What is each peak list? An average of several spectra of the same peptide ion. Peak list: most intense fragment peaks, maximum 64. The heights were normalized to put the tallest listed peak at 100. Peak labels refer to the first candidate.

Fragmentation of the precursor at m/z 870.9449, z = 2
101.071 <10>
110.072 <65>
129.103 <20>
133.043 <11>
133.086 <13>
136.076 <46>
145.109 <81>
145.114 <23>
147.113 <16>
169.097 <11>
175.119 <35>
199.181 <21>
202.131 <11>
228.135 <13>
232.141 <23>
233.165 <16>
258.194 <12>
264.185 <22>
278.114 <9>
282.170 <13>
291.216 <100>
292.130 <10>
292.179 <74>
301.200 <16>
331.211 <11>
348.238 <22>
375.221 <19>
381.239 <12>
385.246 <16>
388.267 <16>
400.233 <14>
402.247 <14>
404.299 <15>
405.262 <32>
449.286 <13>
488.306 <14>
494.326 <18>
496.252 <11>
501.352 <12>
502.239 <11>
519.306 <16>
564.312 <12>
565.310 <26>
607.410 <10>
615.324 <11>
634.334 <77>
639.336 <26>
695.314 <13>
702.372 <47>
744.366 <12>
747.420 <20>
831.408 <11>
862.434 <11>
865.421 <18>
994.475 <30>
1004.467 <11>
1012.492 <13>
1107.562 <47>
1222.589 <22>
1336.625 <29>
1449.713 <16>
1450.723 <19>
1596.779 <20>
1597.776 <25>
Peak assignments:
110.072 → immonium H
136.076 → immonium Y
145.109 → intact tag
175.119 → y1
228.135 → IN internal
264.185 → a1
278.114 → YN internal
292.179 → b1
402.247 → y3
405.262 → b2
519.306 → b3
565.310 → y4
634.334 → b4
702.372 → y5
747.420 → b5
831.408 → y6
862.434 → precursor-NH3++
994.475 → y7
1107.562 → y8
1222.589 → y9
1336.625 → y10
1449.713 → y11
1450.723 → y11 13C
Best match: [+144.1021]-FINDIYEHYNIR
Est. probability: 0.99
Elemental formula: C78[13C]3H117N20[15N]O22; Matched intensity: 52%

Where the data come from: Sample species: Plasmodium falciparum. MS2 fragmentation method: HCD.